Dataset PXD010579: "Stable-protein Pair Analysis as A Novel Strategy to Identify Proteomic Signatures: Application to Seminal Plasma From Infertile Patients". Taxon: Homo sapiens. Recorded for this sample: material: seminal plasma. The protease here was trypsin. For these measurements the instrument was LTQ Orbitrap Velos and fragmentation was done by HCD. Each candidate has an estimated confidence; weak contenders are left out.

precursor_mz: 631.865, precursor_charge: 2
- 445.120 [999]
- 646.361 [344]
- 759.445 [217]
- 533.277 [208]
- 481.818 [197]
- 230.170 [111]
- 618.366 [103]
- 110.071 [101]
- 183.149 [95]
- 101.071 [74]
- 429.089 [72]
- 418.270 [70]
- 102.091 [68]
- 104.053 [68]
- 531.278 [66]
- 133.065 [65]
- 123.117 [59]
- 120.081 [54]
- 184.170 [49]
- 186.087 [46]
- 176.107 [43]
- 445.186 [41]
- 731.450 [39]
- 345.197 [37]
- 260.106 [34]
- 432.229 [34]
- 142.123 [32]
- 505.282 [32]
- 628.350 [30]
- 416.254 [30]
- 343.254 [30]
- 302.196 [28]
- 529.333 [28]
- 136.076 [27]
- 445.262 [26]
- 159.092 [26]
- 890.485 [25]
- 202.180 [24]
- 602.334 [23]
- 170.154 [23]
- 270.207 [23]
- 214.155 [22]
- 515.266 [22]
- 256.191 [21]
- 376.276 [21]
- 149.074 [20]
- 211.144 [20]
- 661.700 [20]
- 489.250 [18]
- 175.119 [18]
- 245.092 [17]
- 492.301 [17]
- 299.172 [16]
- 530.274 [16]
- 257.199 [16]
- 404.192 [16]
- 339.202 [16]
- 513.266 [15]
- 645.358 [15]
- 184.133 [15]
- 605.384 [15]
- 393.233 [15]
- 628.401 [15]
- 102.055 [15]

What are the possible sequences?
{"(+229.16)-DSTLIMQLL": "near certain, 98%"}

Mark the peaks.
- 101.071: imm. Q
- 104.053: imm. M
- 230.170: cleaved tag
- 345.197: b1
- 432.229: b2
- 505.282: a3
- 515.266: b3-18
- 533.277: b3
- 618.366: a4
- 628.350: b4-18
- 646.361: b4
- 731.450: a5
- 759.445: b5
- 890.485: b6

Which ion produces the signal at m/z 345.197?
Peak m/z 345.197 -> b1: the first residue (D), charge 1+.

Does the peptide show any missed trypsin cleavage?
No missed cleavages.